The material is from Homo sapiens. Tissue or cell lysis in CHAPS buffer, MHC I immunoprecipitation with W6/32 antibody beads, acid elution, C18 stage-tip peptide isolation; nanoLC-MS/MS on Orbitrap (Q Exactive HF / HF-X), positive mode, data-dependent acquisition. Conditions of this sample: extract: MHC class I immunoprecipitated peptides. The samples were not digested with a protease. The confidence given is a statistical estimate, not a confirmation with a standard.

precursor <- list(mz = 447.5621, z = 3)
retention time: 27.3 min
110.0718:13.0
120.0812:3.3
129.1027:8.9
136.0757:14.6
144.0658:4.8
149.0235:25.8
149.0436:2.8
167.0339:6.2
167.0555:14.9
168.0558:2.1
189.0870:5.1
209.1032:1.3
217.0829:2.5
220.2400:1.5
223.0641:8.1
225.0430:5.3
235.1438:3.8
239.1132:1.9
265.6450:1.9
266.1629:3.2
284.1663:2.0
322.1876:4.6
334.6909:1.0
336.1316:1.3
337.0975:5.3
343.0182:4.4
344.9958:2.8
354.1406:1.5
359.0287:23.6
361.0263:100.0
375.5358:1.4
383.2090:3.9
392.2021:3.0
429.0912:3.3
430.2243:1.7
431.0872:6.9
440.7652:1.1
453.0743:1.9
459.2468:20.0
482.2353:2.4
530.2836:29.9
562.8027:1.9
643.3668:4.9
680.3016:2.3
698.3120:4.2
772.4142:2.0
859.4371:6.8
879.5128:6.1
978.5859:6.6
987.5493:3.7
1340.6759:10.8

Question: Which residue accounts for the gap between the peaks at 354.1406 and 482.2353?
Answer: The interval measures 128.0947 and matches lysine (K), residue mass 128.0950.

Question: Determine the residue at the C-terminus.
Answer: F (phenylalanine).

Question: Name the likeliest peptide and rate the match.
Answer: DTHKSEIAHRF (0.99)

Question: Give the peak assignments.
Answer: 322.1876 is y2+; 459.2468 is y3+; 530.2836 is y4+; 265.6450 is y4++; 643.3668 is y5+; 772.4142 is y6+; 859.4371 is y7+; 430.2243 is y7++; 562.8027 is y9++; 375.5358 is y9+++; 217.0829 is b2+; 354.1406 is b3+; 482.2353 is b4+; 698.3120 is b6+; 336.1316 is b3-H2O+; 680.3016 is b6-H2O+; 189.0870 is a2+; 1340.6759 is prec+; 110.0718 is H immonium; 120.0812 is F immonium